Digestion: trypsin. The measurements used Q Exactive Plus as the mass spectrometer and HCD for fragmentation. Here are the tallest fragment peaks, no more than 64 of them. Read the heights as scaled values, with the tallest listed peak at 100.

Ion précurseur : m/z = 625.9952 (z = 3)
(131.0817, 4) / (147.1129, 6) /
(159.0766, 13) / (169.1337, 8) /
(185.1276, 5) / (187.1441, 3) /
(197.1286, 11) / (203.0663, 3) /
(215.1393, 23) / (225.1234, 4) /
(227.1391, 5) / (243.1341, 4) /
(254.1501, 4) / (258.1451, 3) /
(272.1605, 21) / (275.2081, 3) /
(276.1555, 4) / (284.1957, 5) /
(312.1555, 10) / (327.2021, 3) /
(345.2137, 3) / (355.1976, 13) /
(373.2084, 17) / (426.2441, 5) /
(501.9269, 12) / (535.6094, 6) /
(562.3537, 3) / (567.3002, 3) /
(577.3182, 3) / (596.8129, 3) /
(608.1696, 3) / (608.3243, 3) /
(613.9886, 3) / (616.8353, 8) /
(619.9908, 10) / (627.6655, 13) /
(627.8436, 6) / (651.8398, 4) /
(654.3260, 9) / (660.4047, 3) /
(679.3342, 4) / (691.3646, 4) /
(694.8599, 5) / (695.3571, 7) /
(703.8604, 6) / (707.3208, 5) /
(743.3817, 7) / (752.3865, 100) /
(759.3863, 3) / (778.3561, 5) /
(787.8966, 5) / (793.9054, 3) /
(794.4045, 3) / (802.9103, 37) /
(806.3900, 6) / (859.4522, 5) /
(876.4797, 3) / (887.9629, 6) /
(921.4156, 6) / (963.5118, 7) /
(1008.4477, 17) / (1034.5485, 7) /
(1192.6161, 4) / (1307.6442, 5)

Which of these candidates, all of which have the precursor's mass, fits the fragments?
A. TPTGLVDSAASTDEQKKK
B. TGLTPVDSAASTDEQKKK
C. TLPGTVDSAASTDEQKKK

B fits best. b and y ions with a match: 12 for A, 18 for B and 13 for C.

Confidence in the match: 0.99
Identified fragments:
- a2, 131.0817
- y1, 147.1129
- b2, 159.0766
- int(PV-CO), 169.1337
- int(LT-CO), 187.1441
- int(PV), 197.1286
- int(DS), 203.0663
- int(LT), 215.1393
- b3-H2O, 254.1501
- b3, 272.1605
- y2, 275.2081
- int(PVD), 312.1555
- a4, 345.2137
- b4-H2O, 355.1976
- b4, 373.2084
- y15+++, 535.6094
- y11++, 596.8129
- precursor-H2O+++, 619.9908
- y12++, 654.3260
- y5, 660.4047
- y13-H2O++, 694.8599
- y13-H2O++ M+1, 695.3571
- y13++, 703.8604
- y14-H2O++, 743.3817
- y14++, 752.3865
- y15-H2O++, 793.9054
- y15-NH3++, 794.4045
- y15++, 802.9103
- y16++, 859.4522
- y7, 876.4797
- y17++, 887.9629
- y8, 963.5118
- y9, 1034.5485
- y11, 1192.6161
- y12, 1307.6442